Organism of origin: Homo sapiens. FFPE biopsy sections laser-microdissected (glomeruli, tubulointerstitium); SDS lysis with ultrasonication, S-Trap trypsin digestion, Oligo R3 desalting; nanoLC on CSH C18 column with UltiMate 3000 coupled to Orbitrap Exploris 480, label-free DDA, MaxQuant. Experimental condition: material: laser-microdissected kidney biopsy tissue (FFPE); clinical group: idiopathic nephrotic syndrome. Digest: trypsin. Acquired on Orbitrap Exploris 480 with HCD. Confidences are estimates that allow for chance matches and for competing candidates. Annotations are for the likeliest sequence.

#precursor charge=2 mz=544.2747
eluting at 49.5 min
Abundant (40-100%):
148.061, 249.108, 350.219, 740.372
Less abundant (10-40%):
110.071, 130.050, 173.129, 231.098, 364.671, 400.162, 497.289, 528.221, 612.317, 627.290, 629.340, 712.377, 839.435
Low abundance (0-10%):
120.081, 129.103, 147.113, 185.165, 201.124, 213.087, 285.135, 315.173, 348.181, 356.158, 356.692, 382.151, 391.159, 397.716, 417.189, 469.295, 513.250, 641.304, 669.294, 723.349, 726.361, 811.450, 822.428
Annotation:
110.071  Imm-H
120.081  Imm-F
130.050  y1-H2O
148.061  y1
173.129  internal VT-CO
185.165  a2
201.124  internal VT
231.098  y2-H2O
249.108  y2
285.135  internal HF
348.181  y3
350.219  b3
391.159  internal FDQ
400.162  internal HFD
469.295  a4
497.289  b4
513.250  internal LHFD
528.221  internal HFDQ
612.317  b5
712.377  a6
723.349  b6-NH3
740.372  b6
811.450  a7
822.428  b7-NH3
839.435  b7
Shortlist:
  VLHFDQVTE (99%)
Modified residues: none; Chemical formula: C49H74N12O16; Calculated monoisotopic mass: 1086.5346 Da; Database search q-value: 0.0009; Measured neutral mass: 1086.535 Da; Specificity: one end was not made by the enzyme; Residues whose order the peaks leave open: V1-H3